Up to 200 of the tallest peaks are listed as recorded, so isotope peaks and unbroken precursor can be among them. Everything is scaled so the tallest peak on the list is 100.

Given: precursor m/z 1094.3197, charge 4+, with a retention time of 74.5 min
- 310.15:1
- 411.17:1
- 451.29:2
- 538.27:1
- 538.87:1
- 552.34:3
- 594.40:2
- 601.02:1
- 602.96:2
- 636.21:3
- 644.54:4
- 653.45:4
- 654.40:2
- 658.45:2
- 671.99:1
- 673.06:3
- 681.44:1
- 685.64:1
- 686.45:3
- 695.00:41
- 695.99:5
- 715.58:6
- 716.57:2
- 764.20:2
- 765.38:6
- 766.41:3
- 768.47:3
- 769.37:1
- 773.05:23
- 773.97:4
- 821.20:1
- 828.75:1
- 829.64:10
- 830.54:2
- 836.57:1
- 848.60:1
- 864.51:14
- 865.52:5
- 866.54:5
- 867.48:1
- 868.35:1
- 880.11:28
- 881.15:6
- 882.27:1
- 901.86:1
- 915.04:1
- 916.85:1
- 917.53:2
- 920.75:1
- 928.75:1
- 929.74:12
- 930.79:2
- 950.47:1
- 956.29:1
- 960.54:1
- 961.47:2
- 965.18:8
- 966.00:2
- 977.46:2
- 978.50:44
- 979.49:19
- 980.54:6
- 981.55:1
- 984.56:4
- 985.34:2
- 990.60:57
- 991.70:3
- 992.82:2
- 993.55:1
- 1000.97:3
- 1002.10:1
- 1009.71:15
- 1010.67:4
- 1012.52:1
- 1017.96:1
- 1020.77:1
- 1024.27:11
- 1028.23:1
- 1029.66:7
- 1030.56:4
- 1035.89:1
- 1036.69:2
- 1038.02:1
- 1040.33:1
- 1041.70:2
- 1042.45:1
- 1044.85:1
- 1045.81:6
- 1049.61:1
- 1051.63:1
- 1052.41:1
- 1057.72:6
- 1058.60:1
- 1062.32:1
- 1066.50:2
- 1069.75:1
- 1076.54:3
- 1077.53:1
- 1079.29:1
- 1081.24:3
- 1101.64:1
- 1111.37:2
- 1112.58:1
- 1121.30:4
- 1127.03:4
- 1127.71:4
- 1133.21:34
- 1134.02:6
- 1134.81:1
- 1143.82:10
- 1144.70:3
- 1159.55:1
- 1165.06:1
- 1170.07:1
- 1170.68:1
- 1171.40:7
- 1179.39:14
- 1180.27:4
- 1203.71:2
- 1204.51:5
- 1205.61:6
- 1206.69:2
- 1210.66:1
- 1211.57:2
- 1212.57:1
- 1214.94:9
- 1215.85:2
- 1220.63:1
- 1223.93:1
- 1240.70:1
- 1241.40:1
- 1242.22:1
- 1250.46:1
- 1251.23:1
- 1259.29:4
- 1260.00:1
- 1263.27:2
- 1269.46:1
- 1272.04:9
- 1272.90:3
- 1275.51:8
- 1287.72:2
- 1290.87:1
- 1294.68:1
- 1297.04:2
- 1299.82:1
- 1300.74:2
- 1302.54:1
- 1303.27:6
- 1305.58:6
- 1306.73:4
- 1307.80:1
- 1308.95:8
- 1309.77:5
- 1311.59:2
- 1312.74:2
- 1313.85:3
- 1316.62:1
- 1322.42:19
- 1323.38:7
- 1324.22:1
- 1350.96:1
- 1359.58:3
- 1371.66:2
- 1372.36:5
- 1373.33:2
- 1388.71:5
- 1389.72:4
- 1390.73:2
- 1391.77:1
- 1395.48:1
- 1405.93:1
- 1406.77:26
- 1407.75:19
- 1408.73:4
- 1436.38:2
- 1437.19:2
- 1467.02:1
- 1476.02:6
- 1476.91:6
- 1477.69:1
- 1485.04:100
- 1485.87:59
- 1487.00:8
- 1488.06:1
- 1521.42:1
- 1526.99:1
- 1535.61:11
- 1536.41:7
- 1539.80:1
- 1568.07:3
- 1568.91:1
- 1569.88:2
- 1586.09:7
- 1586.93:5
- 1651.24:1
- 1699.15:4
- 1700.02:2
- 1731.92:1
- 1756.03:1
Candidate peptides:
- [TMTpro]-ETTEVNPETTPEVTNAALDEAVTIDNDK[TMTpro]DTTK[TMTpro] | very high, 99%
Modified residues: a TMTpro tag on the N-terminus, a TMTpro tag on K28 and a TMTpro tag on K32; Elemental formula: C167[13C]21H308N40[15N]6O71; Calculated mass: 4373.2431 Da; Precursor mass error: +1.5 ppm; Share of listed intensity explained: 53%; Bond coverage: 19 of 31; Protein: Protein MGARP (MGARP, Q8TDB4); Position in protein: 167-198; Organism: Homo sapiens; Neutral mass: 4373.250 Da; Order not shown by the fragments: E1-E4, P7-E8, E12-V13, N15-A16, L18-A21, D25-K28
Peak annotations: y1 at 451.29, y2 at 552.34, y3 at 653.45, y3 isotope at 654.40, b4 at 765.38, b4 isotope at 766.41, y4 at 768.47, y4 isotope at 769.37, y8++ at 773.05, y9++ at 829.64, b5 at 864.51, b5 isotope at 865.52, y10++ at 880.11, y11++ at 929.74, b6 at 978.50, b6 isotope at 979.49, y22+++ at 990.60, b16++ at 1009.71, y23+++ at 1024.27, y26+++ at 1133.21, y15++ at 1143.82, y16++ at 1179.39, b8 at 1204.51, y17++ or b20-H2O++ at 1214.94, b21++ at 1259.29, y18++ at 1272.04, b9 at 1305.58, b9 isotope at 1306.73, y19++ at 1322.42, b10-H2O at 1388.71, b10 at 1406.77, b10 isotope at 1407.75, y21++ at 1436.38, y22++ at 1485.04, y23++ at 1535.61, y24++ at 1586.09, y26++ at 1699.15

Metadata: The sample was taken from Homo sapiens. Sample details: material: retina (macular punch inferior to fovea); mixed in multiplex: post-mortem interval 12 h and 18 h, 7 donors; fraction: high pH fraction 20% acetonitrile. Proteolysis: trypsin. The spectra come from Orbitrap Eclipse, and fragmentation was by CID. MS2 resolution: low (0.5 m/z tolerance).